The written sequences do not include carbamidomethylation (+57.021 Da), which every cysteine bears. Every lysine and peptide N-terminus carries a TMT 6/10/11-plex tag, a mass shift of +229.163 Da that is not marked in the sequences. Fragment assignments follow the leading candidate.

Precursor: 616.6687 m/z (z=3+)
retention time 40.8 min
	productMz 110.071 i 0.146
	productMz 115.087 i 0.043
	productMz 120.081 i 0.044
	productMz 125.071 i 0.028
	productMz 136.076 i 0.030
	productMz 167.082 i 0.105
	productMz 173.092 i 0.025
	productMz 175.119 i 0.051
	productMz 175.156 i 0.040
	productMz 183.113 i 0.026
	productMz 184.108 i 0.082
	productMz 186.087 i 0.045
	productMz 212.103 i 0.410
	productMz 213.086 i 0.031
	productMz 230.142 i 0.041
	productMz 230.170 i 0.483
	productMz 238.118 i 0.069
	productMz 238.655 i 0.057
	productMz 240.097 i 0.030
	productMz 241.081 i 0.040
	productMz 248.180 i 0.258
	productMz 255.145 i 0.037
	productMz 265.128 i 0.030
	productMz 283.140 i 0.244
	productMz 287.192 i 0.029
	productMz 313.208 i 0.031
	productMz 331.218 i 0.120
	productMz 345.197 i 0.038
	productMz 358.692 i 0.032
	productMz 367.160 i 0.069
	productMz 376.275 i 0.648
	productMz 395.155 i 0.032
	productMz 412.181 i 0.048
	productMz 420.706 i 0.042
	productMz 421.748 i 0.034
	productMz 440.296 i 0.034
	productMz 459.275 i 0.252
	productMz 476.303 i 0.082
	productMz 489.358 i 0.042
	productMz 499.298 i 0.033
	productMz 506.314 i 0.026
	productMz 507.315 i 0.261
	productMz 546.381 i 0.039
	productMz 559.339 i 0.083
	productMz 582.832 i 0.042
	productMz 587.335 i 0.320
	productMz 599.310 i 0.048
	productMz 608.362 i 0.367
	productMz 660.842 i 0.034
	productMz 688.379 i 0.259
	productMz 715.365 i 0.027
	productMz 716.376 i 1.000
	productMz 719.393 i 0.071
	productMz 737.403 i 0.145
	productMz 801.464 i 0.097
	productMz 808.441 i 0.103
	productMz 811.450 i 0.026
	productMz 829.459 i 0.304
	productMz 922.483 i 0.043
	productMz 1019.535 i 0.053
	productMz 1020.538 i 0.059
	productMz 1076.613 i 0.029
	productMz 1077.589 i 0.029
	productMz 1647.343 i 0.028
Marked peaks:
- y1, 376.275
- y2, 507.315
- y3, 608.362
- y4, 737.403
- y5, 808.441
- y6, 922.483
- y7, 1019.535
- b1, 331.218
- b2, 459.275
- b3, 587.335
- b4, 716.376
- b5, 829.459
- y4-H2O, 719.393
- b5-H2O, 811.450
- a3, 559.339
- a4, 688.379
- a5, 801.464
- int(PN-CO), 184.108
- int(NA), 186.087
- int(PN), 212.103
- int(PNA), 283.140
- int(PNAE), 412.181
- tag ion, 230.170
- y7 iso1, 1020.538
Ranked matches:
1. TQQEIPNAETMK (very high, 99%)
Modified residues: only the fixed ones | Elemental formula: C73[13C]8H136N18[15N]2O26S | Calculated mass: 1846.9864 Da | Precursor error: -1.2 ppm | Stretches of unproven order: none

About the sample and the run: Digestion was done with trypsin.